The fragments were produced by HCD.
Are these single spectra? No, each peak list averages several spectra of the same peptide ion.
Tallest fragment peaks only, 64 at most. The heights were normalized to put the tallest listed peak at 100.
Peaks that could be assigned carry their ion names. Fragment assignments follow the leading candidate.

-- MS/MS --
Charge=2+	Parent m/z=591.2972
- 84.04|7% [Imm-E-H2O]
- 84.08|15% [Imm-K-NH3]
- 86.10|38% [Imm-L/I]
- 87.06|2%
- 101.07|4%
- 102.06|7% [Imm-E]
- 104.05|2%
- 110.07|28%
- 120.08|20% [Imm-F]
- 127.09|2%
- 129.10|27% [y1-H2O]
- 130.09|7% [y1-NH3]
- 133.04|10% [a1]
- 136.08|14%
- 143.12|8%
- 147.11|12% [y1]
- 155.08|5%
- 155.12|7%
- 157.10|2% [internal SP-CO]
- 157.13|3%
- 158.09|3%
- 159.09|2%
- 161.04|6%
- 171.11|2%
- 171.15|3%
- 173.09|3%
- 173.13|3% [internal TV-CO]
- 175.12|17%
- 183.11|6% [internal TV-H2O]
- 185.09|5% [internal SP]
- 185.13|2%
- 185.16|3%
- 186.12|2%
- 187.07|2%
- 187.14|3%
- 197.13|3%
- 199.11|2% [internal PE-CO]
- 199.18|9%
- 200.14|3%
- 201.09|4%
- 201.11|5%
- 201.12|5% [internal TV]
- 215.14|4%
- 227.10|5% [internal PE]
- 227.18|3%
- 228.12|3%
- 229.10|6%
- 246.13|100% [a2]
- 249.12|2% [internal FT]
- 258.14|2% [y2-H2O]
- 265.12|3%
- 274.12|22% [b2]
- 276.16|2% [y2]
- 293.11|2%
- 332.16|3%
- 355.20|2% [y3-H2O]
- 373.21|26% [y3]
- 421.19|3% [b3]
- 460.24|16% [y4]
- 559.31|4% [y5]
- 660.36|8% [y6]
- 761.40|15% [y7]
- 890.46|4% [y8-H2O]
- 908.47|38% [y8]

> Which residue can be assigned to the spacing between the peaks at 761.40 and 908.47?
A difference of 147.07 is observed; it matches phenylalanine (F), residue mass 147.07.

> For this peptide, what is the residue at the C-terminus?
Lysine, symbol K.

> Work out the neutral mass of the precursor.
The calculation (m/z − 1.00728) × 2 returns 1180.580 Da.

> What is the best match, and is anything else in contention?
C[Carbamidomethyl]IFTTVSPEK (secure, 99%)

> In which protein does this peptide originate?
Uncharacterized protein YcbX (ycbX, P75863), residues 207 to 216.

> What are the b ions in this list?
b2 and b3.

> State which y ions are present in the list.
y1, y2, y3, y4, y5, y6, y7 and y8.

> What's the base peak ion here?
That's a2 at m/z 246.13, in other words the first 2 residues (CI), charge 1+, minus CO.